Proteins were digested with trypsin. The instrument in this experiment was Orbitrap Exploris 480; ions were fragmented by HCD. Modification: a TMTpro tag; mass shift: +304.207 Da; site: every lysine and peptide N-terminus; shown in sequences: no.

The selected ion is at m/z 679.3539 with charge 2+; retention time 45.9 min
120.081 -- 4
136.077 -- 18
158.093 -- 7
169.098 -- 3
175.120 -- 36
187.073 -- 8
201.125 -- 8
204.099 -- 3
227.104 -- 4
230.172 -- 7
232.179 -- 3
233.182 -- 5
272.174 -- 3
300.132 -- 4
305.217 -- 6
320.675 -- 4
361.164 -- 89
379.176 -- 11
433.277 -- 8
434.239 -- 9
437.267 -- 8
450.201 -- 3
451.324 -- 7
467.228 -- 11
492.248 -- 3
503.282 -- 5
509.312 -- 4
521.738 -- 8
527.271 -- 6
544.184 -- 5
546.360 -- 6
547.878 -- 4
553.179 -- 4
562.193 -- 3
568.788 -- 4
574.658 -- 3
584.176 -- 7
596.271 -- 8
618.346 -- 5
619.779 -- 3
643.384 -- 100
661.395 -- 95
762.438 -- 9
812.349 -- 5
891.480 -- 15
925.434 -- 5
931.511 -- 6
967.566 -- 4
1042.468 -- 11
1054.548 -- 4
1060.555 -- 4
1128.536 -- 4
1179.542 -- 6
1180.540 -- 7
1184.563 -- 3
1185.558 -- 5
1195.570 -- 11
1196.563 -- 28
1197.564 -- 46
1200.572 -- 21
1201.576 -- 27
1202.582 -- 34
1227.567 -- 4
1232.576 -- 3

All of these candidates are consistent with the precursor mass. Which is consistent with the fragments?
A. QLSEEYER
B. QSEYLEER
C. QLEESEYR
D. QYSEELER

Best fit: A

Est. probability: 99%
What each peak is: {"immonium Y": 136.08, "y1-NH3+": 158.09, "y1+": 175.12, "tag ion": 305.22, "b1+": 433.28, "y3-NH3+": 450.20, "y3+": 467.23, "b2+": 546.36, "y4+": 596.27, "b4+": 762.44, "y6+": 812.35, "b5+": 891.48, "y7+": 925.43, "b6+": 1054.55}